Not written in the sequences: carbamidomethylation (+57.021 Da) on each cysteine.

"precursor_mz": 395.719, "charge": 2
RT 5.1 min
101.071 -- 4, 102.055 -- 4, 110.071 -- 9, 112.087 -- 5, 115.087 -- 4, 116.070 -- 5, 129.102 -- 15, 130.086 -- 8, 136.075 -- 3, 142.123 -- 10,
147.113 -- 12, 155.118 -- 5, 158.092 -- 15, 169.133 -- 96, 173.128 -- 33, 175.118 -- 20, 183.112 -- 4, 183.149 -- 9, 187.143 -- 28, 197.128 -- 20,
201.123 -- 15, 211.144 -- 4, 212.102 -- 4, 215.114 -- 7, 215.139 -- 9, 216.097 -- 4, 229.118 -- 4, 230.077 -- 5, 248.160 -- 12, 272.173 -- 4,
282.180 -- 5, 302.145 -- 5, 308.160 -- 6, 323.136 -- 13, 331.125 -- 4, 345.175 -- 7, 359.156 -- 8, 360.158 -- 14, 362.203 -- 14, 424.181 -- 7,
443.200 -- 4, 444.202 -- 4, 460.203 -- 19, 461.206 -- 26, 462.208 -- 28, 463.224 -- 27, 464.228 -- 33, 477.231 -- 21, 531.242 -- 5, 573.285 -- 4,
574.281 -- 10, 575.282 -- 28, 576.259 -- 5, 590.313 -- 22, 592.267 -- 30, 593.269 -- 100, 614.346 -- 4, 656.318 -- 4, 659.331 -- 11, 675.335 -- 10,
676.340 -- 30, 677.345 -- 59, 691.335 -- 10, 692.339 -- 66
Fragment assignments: 147.113 y1, 248.160 y2, 362.203 y3, 477.231 y4, 590.313 y5, 677.345 y6, 201.123 b2, 129.102 y1-18, 130.086 y1-17, 345.175 y3-17, 460.203 y4-17, 573.285 y5-17, 659.331 y6-18, 183.112 b2-18, 173.128 a2, 331.125 int DNT
Rank 1: LSLDNTK
Match probability: 99%
Modified residues: none | Cleavages seen: 6 of 6 | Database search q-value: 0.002 | Neutral mass: 789.423 Da | Order not shown by the fragments: none

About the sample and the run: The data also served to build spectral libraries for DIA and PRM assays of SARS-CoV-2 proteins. Digestion enzyme: trypsin. Measurements were performed with Orbitrap Fusion Lumos as the instrument.